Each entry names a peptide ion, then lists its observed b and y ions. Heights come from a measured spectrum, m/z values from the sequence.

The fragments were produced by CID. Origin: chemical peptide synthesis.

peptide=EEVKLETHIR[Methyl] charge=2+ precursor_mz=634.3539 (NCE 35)
x=189.135; I=9; ion=y1 | x=259.092; I=7; ion=b2
x=302.219; I=8; ion=y2 | x=358.161; I=7; ion=b3
x=391.730; I=3; ion=y6^2+ | x=415.219; I=1; ion=b7^2+
x=439.278; I=13; ion=y3 | x=455.777; I=43; ion=y7^2+
x=483.748; I=4; ion=b8^2+ | x=486.256; I=5; ion=b4
x=505.311; I=98; ion=y8^2+ | x=540.325; I=34; ion=y4
x=569.833; I=15; ion=y9^2+ | x=599.340; I=20; ion=b5
x=669.368; I=77; ion=y5 | x=728.383; I=10; ion=b6
x=782.452; I=100; ion=y6 | x=829.430; I=3; ion=b7
x=910.547; I=23; ion=y7 | x=966.489; I=8; ion=b8
x=1009.615; I=4; ion=y8 | x=1079.573; I=16; ion=b9
x=1138.658; I=1; ion=y9

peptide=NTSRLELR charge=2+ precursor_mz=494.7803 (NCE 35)
x=175.119; I=10; ion=y1 | x=216.098; I=2; ion=b2
x=288.203; I=91; ion=y2 | x=387.235; I=2; ion=y6^2+
x=407.725; I=2; ion=b7^2+ | x=417.246; I=3; ion=y3
x=437.759; I=2; ion=y7^2+ | x=459.231; I=3; ion=b4
x=530.330; I=5; ion=y4 | x=572.315; I=4; ion=b5
x=701.358; I=100; ion=b6 | x=814.442; I=11; ion=b7

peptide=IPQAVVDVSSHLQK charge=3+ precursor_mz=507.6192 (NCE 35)
x=211.144; I=3; ion=b2 | x=350.193; I=8; ion=y6^2+
x=388.255; I=3; ion=y3 | x=399.727; I=47; ion=y7^2+
x=457.241; I=10; ion=y8^2+ | x=525.314; I=5; ion=y4
x=556.309; I=8; ion=y10^2+ | x=567.301; I=5; ion=b11^2+
x=591.828; I=18; ion=y11^2+ | x=608.377; I=3; ion=b6
x=612.346; I=10; ion=y5 | x=655.857; I=23; ion=y12^2+
x=687.872; I=12; ion=b13^2+ | x=699.378; I=18; ion=y6
x=704.383; I=100; ion=y13^2+ | x=723.404; I=23; ion=b7
x=798.447; I=3; ion=y7 | x=822.472; I=3; ion=b8
x=913.474; I=3; ion=y8

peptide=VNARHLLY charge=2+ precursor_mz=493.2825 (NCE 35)
x=182.081; I=5; ion=y1 | x=214.119; I=2; ion=b2
x=289.662; I=1; ion=b5^2+ | x=295.165; I=15; ion=y2
x=346.204; I=26; ion=b6^2+ | x=402.746; I=100; ion=b7^2+
x=441.257; I=2; ion=b4 | x=443.748; I=6; ion=y7^2+
x=545.308; I=1; ion=y4 | x=578.316; I=9; ion=b5
x=691.400; I=25; ion=b6 | x=701.409; I=2; ion=y5
x=772.446; I=4; ion=y6 | x=804.484; I=5; ion=b7

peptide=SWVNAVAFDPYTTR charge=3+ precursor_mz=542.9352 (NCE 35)
x=274.119; I=30; ion=b2 | x=319.169; I=80; ion=y5^2+
x=376.682; I=30; ion=y6^2+ | x=377.214; I=20; ion=y3
x=450.217; I=30; ion=y7^2+ | x=485.735; I=60; ion=y8^2+
x=535.269; I=20; ion=y9^2+ | x=558.267; I=30; ion=b5
x=627.809; I=20; ion=y11^2+ | x=637.330; I=100; ion=y5
x=657.336; I=70; ion=b6 | x=677.344; I=50; ion=y12^2+
x=728.373; I=50; ion=b7 | x=752.357; I=40; ion=y6
x=899.426; I=20; ion=y7 | x=970.463; I=20; ion=y8
x=990.468; I=20; ion=b9